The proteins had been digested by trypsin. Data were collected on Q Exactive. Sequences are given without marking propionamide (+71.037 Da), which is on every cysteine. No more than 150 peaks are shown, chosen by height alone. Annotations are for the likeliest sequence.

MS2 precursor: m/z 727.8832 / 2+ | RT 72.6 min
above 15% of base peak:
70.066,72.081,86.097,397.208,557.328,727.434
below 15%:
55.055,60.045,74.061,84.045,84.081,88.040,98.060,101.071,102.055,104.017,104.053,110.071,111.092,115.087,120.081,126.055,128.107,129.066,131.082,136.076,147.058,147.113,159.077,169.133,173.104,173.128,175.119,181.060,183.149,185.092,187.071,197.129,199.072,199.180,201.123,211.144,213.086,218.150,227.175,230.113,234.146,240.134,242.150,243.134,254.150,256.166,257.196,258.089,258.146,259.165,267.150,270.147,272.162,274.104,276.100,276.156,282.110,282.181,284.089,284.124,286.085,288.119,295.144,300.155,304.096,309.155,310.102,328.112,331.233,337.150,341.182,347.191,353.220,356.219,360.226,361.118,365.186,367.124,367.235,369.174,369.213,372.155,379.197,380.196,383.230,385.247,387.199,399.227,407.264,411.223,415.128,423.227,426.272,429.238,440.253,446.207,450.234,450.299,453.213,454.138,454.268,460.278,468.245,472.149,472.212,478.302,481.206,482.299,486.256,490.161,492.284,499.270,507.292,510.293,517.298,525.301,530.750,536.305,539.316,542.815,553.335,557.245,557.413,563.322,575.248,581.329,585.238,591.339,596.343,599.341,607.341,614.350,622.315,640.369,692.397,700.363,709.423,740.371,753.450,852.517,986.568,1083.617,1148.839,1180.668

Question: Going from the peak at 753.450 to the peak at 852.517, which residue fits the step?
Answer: The gap equals 99.067 and corresponds to valine (V), which has a residue mass of 99.068.

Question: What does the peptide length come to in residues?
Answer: Length: 13 residues.

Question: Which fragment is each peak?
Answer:
147.113	y1 +K
276.156	y2 +E
347.191	y3 +A
460.278	y4 +L
557.328	y5 +P
753.450	y7 +PV
852.517	y8 +V
304.096	b2 +EC
490.161	b4 +EG
258.146	y2-H2O
539.316	y5-H2O
286.085	b2-H2O
415.128	b3-H2O
472.149	b4-H2O
585.238	b5-H2O
102.055	a1
276.100	a2
282.181	int(PLA)
300.155	int(EGI)
361.118	int(CEG)
367.235	int(GIVP)
407.264	int(PVPL)
411.223	int(PLAE)
478.302	int(PVPLA)
607.341	int(PVPLAE)
70.066	immonium P
72.081	immonium V
84.045	immonium E-H2O
84.081	immonium K-NH3
86.097	immonium L/I

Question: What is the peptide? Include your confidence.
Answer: ECEGIVPVPLAEK (secure, 99%)